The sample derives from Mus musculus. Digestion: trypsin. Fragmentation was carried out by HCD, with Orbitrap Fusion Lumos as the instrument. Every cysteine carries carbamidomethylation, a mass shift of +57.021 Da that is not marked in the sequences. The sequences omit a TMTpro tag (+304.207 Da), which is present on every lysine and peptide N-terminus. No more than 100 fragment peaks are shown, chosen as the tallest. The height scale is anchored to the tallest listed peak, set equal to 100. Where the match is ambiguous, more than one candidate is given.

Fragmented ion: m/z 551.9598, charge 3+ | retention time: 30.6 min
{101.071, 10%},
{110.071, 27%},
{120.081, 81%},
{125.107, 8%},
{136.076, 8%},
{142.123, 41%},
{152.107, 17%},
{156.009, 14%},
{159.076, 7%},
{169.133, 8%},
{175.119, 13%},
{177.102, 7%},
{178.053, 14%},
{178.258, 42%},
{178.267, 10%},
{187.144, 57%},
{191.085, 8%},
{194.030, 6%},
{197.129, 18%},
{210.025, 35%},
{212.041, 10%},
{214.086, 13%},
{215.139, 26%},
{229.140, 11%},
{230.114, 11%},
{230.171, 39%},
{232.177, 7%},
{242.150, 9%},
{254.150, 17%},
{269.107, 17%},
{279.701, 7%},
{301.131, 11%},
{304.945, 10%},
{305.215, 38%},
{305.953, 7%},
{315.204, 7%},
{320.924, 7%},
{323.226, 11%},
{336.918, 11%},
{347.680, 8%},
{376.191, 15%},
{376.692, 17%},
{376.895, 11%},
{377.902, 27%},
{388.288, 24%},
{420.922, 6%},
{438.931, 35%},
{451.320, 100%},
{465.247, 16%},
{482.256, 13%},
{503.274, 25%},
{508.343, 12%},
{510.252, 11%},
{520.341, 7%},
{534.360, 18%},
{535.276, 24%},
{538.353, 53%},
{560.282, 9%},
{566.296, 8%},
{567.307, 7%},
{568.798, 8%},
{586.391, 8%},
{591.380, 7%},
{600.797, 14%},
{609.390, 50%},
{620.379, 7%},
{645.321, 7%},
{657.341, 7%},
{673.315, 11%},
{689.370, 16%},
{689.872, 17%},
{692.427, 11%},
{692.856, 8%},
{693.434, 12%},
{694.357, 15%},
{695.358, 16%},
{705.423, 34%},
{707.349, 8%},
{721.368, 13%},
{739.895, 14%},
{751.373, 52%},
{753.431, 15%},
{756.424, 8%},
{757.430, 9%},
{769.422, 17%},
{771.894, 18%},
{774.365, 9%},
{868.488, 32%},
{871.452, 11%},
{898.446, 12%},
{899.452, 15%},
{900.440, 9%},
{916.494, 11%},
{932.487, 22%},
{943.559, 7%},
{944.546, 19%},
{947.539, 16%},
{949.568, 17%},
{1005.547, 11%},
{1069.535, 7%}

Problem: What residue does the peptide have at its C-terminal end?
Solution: Lysine, written K.

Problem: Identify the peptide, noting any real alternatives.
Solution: CTQGFM(ox)ASK, probability 0.99

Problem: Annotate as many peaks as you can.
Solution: Imm-Q at 101.071, Imm-F at 120.081, intact tag at 305.215, y1 at 451.320, b1 at 465.247, y2-H2O at 520.341, y2 at 538.353, b2 at 566.296, y3-H2O at 591.380, y3 at 609.390, y4-CH4SO at 692.427, b3 at 694.357, b4 at 751.373, y4 at 756.424, b5 at 898.446

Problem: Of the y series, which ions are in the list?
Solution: y1, y2, y3 and y4.

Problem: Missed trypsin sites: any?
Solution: None.

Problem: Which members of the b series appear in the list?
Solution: b1, b2, b3, b4 and b5.

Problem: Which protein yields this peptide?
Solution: Vitronectin (Vtn, P29788), residues 28 to 36.